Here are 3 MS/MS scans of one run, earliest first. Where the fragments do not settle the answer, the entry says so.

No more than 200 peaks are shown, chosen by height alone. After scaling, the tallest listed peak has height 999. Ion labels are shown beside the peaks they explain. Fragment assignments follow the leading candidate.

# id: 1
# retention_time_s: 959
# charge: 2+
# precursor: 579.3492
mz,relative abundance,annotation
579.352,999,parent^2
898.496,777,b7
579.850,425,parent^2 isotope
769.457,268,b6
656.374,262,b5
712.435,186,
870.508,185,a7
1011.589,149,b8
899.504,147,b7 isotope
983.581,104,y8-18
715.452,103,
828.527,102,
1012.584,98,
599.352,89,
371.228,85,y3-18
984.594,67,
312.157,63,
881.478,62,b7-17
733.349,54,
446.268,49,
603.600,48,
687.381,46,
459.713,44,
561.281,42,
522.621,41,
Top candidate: RD(+57.02)TLLLELK, probability 45%; or RDTLLLE(+57.02)LK, probability 25%
Too few site-determining ions to place the modification firmly.

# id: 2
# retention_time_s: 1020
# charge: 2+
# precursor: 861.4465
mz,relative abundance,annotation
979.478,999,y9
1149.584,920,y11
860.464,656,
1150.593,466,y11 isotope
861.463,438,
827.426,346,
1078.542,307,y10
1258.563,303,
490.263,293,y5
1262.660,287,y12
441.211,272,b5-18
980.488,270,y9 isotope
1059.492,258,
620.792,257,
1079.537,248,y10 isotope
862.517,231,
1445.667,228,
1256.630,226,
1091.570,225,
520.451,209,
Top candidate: GINSSIAVFQDVTGNAK as its M+1 isotope, probability 90%

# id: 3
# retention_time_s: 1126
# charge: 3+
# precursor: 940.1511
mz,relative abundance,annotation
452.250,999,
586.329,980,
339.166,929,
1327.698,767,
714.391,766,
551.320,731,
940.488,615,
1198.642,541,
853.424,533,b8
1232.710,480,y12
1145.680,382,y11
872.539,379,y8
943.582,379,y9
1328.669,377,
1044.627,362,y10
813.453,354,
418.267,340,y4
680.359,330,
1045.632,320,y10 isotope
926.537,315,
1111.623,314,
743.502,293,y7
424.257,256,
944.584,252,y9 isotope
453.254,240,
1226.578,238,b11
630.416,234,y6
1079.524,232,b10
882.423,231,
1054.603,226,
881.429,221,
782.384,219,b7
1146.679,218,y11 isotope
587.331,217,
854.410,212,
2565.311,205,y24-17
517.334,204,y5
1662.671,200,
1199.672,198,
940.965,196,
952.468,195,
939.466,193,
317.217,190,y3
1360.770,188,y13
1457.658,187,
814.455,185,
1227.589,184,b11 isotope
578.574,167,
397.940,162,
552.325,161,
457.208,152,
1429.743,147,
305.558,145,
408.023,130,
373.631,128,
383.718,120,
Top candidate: YAPIHAEAPEFTEQSTTAEILVTGIK as its M+2 isotope, probability 99%

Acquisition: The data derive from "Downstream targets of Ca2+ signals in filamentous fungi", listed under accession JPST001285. The study asks how calcium signals in hyphae of the filamentous fungus Aspergillus nidulans are passed to downstream targets. GFP- or RFP-tagged calmodulin and the calmodulin-dependent kinases CmkA, CmkB and CmkC were immunoprecipitated, and co-precipitating proteins were identified by LC-MS/MS against an untagged wild type control. This dataset holds two runs from the CmkC pull-down. Sample details: organism: Aspergillus nidulans. The digest was prepared with trypsin. Acquisition details: instrument Q Exactive, fragmentation HCD.